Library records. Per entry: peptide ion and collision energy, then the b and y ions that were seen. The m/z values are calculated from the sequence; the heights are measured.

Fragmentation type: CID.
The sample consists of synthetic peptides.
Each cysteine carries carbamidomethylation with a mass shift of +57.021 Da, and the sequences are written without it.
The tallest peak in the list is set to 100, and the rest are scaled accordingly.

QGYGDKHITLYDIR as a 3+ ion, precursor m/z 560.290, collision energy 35
175.119 3 y1
288.203 100 y2
447.258 4 y7++
450.222 6 b8++
500.746 1 b9++
515.788 10 y8++
521.199 3 b5
566.293 6 y4
579.835 17 y9++
665.859 4 y11++
679.377 11 y5
696.333 50 b12++
747.391 3 y12++
752.875 1 b13++
775.902 3 y13++
780.425 16 y6
893.509 1 y7

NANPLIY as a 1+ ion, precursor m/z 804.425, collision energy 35
295.165 2 y2
300.130 2 b3
505.302 26 y4
510.267 8 b5
619.345 5 y5
623.351 100 b6
690.382 2 y6

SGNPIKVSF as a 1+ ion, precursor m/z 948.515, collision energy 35
356.156 2 b4
469.241 18 b5
480.282 10 y4
597.336 13 b6
690.419 17 y6
696.404 100 b7
783.436 44 b8
804.461 3 y7

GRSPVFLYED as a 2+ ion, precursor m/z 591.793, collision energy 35
263.087 7 y2
379.221 2 b7++
426.151 30 y3
460.753 12 b8++
497.283 14 b5
525.274 100 b9++
539.235 12 y4
563.282 10 y9++
644.352 11 b6
686.303 12 y5
757.436 45 b7
920.499 32 b8
969.456 2 y8
1049.542 1 b9